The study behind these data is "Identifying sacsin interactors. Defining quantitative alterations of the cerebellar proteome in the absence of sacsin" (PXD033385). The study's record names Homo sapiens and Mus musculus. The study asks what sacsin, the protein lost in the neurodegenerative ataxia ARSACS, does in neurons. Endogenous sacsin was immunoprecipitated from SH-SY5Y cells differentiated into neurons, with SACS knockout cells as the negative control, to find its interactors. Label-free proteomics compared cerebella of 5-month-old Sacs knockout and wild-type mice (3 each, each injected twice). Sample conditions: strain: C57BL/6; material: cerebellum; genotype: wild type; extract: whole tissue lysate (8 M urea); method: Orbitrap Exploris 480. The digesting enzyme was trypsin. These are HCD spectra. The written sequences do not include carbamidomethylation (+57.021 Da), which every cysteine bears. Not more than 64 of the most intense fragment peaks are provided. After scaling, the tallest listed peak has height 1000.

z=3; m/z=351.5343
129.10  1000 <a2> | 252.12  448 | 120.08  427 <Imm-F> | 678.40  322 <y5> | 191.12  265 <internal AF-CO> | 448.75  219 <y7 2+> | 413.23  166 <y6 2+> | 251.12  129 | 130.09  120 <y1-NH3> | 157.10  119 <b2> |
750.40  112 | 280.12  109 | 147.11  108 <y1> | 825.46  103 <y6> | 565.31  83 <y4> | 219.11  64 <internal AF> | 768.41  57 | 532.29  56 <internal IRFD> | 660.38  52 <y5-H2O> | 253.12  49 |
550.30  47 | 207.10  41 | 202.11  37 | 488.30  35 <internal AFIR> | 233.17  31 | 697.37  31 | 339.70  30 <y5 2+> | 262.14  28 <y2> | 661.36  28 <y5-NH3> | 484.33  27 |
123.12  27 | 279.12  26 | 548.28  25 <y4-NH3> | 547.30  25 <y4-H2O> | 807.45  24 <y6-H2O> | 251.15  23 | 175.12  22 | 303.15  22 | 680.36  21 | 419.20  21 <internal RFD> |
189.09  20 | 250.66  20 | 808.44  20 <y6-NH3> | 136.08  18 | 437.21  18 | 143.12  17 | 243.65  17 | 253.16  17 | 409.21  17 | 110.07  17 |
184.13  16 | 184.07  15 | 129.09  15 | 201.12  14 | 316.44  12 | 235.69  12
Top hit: GVAFIRFDK, probability 99%
Error: -0.4 ppm
Bonds covered: 6 of 8